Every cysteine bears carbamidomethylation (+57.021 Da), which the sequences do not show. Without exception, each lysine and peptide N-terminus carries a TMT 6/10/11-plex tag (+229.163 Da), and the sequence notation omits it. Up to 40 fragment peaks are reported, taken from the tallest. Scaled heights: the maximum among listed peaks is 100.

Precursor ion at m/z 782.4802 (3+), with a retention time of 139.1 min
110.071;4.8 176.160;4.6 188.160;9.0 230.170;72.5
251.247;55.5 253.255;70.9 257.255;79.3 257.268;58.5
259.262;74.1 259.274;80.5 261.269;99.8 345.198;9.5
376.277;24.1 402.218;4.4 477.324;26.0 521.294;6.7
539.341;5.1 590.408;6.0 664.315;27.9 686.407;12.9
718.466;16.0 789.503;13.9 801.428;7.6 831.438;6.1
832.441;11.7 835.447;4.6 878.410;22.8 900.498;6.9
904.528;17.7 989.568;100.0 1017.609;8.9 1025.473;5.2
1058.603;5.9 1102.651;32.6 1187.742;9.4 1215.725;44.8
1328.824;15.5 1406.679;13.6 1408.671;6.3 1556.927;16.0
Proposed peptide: TGKEDILIIDAGAITK (confidence 0.99)
Elemental formula: C97[13C]12H188N21[15N]3O31; Mass error: +0.1 ppm; Intensity explained: 37%; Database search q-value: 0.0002; Protein: Methyltransferase domain-containing protein (MGAL_10B016380, A0A8B6DNL5); Residues: 138-153; Taxon: Mytilus galloprovincialis; Observed mass: 2344.419 Da
Fragment matches:
989.57: b5
230.17: whole tag
1215.73: b7
1102.65: b6
477.32: y2
376.28: y1
904.53: y7
718.47: y5
1556.93: b10
1328.82: b8
789.50: y6
1187.74: a7
1017.61: y8
590.41: y3

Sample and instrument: The biological source of the sample is Mytilus galloprovincialis. Sample conditions: material: oocytes; multiplexed conditions: seawater control, DMSO 1.5 M, ethylene glycol 1.5 M, each cryoprotectant with flash freezing or monitored slow freezing; fraction: 6. Digested with trypsin. The experiment used LTQ Orbitrap Elite as its mass spectrometer.